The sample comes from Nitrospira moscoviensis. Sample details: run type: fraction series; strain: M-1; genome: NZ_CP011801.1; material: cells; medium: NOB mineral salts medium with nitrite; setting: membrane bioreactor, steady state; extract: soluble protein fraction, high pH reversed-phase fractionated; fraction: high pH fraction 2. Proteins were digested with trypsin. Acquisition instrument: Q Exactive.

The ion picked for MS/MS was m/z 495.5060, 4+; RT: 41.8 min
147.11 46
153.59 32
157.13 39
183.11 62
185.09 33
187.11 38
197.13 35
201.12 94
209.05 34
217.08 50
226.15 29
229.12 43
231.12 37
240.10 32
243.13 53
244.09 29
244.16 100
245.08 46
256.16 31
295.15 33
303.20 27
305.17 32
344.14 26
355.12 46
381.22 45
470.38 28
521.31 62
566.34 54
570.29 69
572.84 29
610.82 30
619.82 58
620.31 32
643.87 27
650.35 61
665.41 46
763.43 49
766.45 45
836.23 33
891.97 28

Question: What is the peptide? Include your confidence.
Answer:
#1 AAIEQDLVDEETVGKHPK: almost certain

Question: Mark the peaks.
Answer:
147.11 → y1
226.15 → y2-18
244.16 → y2
256.16 → b3
344.14 → internal-VDE
381.22 → y3
566.34 → y5
570.29 → y10(2+)
610.82 → y11-18(2+)
619.82 → y11(2+)
665.41 → y6
766.45 → y7

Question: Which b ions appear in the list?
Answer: b3.